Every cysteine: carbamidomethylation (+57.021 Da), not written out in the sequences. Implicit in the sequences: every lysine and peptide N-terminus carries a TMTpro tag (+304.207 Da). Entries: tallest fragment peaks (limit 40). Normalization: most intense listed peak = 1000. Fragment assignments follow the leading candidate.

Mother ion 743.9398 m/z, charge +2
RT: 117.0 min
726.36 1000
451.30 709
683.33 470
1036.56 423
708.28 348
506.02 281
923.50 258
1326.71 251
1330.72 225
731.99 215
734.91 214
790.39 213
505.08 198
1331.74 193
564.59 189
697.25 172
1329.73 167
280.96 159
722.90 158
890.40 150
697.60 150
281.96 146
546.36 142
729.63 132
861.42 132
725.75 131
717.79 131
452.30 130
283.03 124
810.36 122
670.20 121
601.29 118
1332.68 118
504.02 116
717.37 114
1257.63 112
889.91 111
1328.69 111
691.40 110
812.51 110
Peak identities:
y_1+ 451.30
y_4+ 812.51
b_3+ 546.36
b_5+ 790.39
b_7+ 1036.56
y_5-H2O+ 923.50
parent-H2O++ 734.91
y_1+ isotope 452.30
Possible identities:
#1 GALEDFVK - 95%
Molecular formula: C56[13C]14H113N11[15N]4O19
Calculated monoisotopic mass: 1485.8688 Da
Bond coverage: 4 of 7
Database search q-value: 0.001
Protein's organism: Streptomyces formicae
Order not shown by the fragments: G1-L3, F6-V7

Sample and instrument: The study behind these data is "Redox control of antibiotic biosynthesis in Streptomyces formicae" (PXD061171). Material from Streptomyces formicae was analysed. Recorded for this sample: material: whole-cell biomass; medium: SFM agar; time: 5 days growth. The digestion used trypsin. Measured on Orbitrap Eclipse (CID). The fragment scans are low resolution (about ±0.5 m/z).